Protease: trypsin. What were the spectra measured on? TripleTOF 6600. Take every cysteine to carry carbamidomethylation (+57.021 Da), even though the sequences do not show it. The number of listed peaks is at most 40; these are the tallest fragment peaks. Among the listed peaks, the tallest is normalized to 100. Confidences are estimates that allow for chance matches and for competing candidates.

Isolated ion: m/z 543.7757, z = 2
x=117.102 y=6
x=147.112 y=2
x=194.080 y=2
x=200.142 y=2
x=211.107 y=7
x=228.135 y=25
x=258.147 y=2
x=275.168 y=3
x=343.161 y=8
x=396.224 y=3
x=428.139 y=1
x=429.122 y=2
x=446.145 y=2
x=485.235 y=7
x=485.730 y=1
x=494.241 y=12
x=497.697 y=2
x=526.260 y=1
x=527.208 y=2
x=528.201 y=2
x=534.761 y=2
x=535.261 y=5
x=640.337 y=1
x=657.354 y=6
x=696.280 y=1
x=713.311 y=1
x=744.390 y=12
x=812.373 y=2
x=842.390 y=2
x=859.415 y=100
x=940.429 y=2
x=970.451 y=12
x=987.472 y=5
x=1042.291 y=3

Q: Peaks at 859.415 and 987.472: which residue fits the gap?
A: Subtraction gives 128.057, which matches the residue mass of glutamine (Q) (128.059).

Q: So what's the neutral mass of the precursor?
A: The calculation (m/z − 1.00728) × 2 returns 1085.537 Da.

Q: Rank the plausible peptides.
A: VQDSDPGLQK (very strong)

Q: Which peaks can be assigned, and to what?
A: 147.112: y_1; 275.168: y_2; 657.354: y_6; 744.390: y_7; 859.415: y_8; 987.472: y_9; 494.241: y_9++; 228.135: b_2; 343.161: b_3; 812.373: b_8; 940.429: b_9; 258.147: y_2-NH3; 640.337: y_6-NH3; 842.390: y_8-NH3; 970.451: y_9-NH3; 485.235: y_9-H2O++; 485.730: y_9-NH3++; 211.107: b_2-NH3; 527.208: b_5-H2O; 528.201: b_5-NH3; 200.142: a_2; 534.761: precursor-H2O++; 535.261: precursor-NH3++; 396.224: internal PGLQ

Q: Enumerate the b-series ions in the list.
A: b2, b3, b8 and b9.